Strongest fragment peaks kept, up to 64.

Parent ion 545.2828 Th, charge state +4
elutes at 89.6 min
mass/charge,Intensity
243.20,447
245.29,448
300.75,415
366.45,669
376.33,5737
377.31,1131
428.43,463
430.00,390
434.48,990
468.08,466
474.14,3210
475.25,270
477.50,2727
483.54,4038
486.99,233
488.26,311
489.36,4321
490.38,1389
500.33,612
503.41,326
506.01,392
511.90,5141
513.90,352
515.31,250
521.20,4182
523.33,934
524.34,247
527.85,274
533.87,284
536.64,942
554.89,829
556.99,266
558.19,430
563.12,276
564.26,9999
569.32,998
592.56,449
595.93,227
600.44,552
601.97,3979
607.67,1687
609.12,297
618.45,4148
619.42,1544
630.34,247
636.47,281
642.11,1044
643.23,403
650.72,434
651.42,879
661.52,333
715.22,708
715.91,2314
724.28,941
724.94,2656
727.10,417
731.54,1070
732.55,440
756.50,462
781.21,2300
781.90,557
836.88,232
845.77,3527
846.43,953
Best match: [TMT6plex]-EDSC[Carbamidomethyl]HFAHSFIELK[TMT6plex]
Assignment confidence: high
Molecular formula: C92[13C]8H150N22[15N]2O28S
Explained intensity: 66%
Source protein: Zinc finger CCCH domain-containing protein 7B (ZC3H7B, Q9UGR2)
Position in protein: 628-641
Fragment matches: b12(3+) (564.26), y1 (376.33), y2 (489.36), b11(3+) (521.20), y3 (618.45), b10(3+) or y6(2+) (483.54), b13(3+) (601.97), b12(2+) (845.77), b2 (474.14), b11(2+) (781.21), y13(3+) or b8(2+) (607.67), y3 iso1 (619.42), y2 iso1 (490.38), y1 iso1 (377.31), y4 (731.54), b9-18(2+) (642.11), y12(3+) (569.32), b9(3+) (434.48), b10(2+) (724.28), y3-18 (600.44), y4 iso1 (732.55), b2 iso1 (475.25)

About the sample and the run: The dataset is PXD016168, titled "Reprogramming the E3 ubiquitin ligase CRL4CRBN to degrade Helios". organism=Homo sapiens. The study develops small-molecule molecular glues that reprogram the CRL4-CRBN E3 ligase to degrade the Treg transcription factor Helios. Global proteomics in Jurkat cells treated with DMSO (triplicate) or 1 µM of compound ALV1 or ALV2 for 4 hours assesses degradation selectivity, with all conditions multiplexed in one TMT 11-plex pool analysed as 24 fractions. The enzyme used for digestion was trypsin. Fragmentation was carried out by CID, with Orbitrap Fusion Lumos as the instrument. Low-resolution MS/MS; allow 0.5 m/z on fragment masses.